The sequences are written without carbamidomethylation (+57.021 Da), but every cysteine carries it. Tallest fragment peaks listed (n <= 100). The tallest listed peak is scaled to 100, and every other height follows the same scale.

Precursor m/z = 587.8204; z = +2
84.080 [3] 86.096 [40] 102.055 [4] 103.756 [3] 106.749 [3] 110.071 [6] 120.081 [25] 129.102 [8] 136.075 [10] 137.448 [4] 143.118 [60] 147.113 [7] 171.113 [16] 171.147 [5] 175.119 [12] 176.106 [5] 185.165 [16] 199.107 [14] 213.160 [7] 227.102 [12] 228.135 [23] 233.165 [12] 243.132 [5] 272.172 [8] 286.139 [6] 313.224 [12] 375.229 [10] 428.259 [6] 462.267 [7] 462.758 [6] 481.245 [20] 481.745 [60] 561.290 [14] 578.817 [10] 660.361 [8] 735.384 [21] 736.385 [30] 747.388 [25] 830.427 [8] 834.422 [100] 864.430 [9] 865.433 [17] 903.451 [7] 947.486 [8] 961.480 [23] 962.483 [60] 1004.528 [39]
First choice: GLGLSSVADVEK (prob. 50%); else GLGISSVADVEK (prob. 50%)
The I/L forms fit the peaks equally well.
Observed mass: 1173.626 Da
Assignments, assuming the first:
- y1 +K, 147.113
- y3 +VE, 375.229
- y5 +AD, 561.290
- y6 +V, 660.361
- y7 +S, 747.388
- y8 +S, 834.422
- y10 +GL, 1004.528
- b2 +GL, 171.113
- b3 +G, 228.135
- y1-H2O, 129.102
- a2, 143.118
- p-H2O^2, 578.817
- int VAD, 286.139
- imm. K-NH3, 84.080
- imm. L/I, 86.096
- imm. E, 102.055

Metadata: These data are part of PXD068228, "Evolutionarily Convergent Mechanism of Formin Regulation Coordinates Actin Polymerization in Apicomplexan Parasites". The sample material stems from Toxoplasma gondii ME49. The sample: strain: ME49; extract: in-gel tryptic digest. Protein cleavage by trypsin. Instrument of acquisition: Orbitrap Eclipse.